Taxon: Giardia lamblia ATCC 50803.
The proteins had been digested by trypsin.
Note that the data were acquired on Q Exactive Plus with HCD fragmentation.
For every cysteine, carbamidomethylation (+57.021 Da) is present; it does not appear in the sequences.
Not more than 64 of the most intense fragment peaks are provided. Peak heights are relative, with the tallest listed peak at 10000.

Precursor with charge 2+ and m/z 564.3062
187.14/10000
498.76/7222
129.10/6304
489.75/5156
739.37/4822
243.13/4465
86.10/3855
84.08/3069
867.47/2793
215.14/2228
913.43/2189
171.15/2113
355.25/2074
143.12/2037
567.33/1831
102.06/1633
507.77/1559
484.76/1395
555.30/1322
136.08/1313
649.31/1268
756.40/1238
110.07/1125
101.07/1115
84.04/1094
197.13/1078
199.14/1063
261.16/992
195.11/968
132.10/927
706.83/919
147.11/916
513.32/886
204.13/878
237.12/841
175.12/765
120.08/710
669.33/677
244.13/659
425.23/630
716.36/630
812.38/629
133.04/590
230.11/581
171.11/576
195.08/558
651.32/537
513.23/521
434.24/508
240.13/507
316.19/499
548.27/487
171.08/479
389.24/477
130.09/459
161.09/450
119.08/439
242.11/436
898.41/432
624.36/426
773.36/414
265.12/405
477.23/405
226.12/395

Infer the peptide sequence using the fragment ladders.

Neutral precursor mass: 1126.598 Da, from m/z 564.3062 at charge 2+.

y series, C-terminal end first, starting from the mass of water plus a proton (19.018):
y1 132.10: +113.08 = L/I
y3 389.24: +257.14 = a gap (could be E + K, or R + T, in either order)
y ion 773.36: +384.12 = unidentified residues
Going from the last y ion to the whole peptide (MH+): 354.25 = unidentified residues

b series, read from the N-terminus, beginning at a proton (1.007):
b2 199.14: +198.13 = a mass that would fit V + V
b3 355.25: +156.11 = R
b5 567.33: +212.08 = a gap (could be D + P, in either order)
b7 739.37: +172.04 = a gap (could be D + G, in either order)
b8 867.47: +128.10 = K
MH+ less water exceeds the last b ion by 242.12, corresponding to a gap (could be E + L/I, or K + N, in either order)

Joining the ladders at b 867.47 and y 132.10: 129.04 = E

So far the sequence reads (198.13 Da)R(212.08 Da)(172.04 Da)KEL, with masses in place of the unread parts. Mass does not tell L from I, so L stands for either.

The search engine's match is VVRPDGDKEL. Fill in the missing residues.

198.13: VV, 198.137 by calculation
212.08: PD, 212.080 by calculation
172.04: GD, 172.048 by calculation
The peptide's calculated mass is 1126.598 Da.

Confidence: secure, 99%
Fragment matches: 84.04 imm E-H2O, 84.08 imm K-NH3, 86.10 imm L/I, 102.06 imm E, 132.10 y1, 171.15 a2, 199.14 b2, 243.13 y2-H2O, 244.13 DK internal, 355.25 b3, 389.24 y3, 425.23 b8-H2O^2+, 434.24 b8^2+, 489.75 b9-H2O^2+, 498.76 b9^2+, 513.23 PDGDK internal, 555.30 parent-H2O^2+, 567.33 b5, 739.37 b7, 773.36 y7, 867.47 b8